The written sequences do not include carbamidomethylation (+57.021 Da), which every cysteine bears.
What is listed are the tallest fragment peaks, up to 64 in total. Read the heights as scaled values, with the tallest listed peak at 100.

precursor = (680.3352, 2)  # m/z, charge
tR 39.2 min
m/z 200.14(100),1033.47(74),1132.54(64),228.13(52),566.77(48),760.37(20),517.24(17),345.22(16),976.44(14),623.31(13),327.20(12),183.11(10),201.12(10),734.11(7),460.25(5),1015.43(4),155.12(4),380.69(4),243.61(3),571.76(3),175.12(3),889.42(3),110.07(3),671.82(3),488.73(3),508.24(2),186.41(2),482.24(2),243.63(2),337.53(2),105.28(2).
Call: NIVGSEHYDVAR
Confidence: 99%
Calculated mass: 1358.6579 Da
Precursor error: -1.5 ppm
Bonds covered: 9 of 11
Protein: ATP synthase F(1) complex subunit beta, mitochondrial (ATP5F1B, P06576)
Residues: 411-422
Protein's organism: Homo sapiens
Precursor neutral mass: 1358.656 Da
Annotated peaks: y1 (175.12) | y3 (345.22) | y4 (460.25) | y5 (623.31) | y6 (760.37) | y6++ (380.69) | y7 (889.42) | y8 (976.44) | y8++ (488.73) | y9 (1033.47) | y9++ (517.24) | y10 (1132.54) | y10++ (566.77) | b2 (228.13) | b3 (327.20) | b9 (1015.43) | y9-H2O++ (508.24) | a2 (200.14) | precursor-NH3++ (671.82) | H immonium (110.07)

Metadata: The sample was prepared from Homo sapiens. Conditions of this sample: strain: HCA2-hTert; material: primary fibroblasts; genotype: ATG7 knockout; treatment: heavy SILAC labeling (13C6 Arg, 13C6 Lys); time: 6 days of labeling; medium: SILAC MEM with 15% dialyzed FBS; setting: confluent quiescent culture. The fragmentation method was HCD.